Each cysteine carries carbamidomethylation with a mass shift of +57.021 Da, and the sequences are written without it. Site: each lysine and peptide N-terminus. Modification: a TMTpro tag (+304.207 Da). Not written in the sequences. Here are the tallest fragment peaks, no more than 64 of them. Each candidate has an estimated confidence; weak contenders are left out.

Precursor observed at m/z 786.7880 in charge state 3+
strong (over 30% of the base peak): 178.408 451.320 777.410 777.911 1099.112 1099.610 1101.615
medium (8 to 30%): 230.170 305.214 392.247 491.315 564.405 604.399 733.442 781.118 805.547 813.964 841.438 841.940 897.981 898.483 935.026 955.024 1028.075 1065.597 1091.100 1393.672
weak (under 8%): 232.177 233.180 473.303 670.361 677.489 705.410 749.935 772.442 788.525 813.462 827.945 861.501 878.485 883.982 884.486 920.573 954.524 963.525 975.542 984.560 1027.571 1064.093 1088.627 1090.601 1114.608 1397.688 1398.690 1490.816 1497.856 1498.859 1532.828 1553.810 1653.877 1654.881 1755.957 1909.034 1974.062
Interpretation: SVIEQGGIQTVDQLIK + a sodium ion in place of a proton (+21.982 Da) (site open) 90%
Protein: Programmed cell death 6-interacting protein (PDCD6IP, Q8WUM4); Neutral mass: 2357.342 Da
Annotation:
451.32 → y_1
564.41 → y_2
677.49 → y_3
805.55 → y_4
1497.86 → y_11
813.46 → y_12(2+)
392.25 → b_1
491.32 → b_2
604.40 → b_3
733.44 → b_4
861.50 → b_5
975.54 → b_7
1088.63 → b_8
1553.81 → b_12
788.53 → y_4-NH3
473.30 → b_2-H2O
781.12 → p-NH3(3+)
305.21 → tag ion
813.96 → y_12(2+)+i
1498.86 → y_11+i

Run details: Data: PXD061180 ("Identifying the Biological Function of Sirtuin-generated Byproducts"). The sample under study is from Homo sapiens. Experimental condition: strain: HCT116; material: cell lysate; extract: soluble fraction after 48-58 °C heat gradient; multiplexed treatments: water control, O-acetyl-ADP-ribose, ADP-ribose, nicotinamide, NAD, AMP (1 mM each). The protease used was trypsin. The fragmentation method was HCD, and the measurements were made on Orbitrap Fusion Lumos.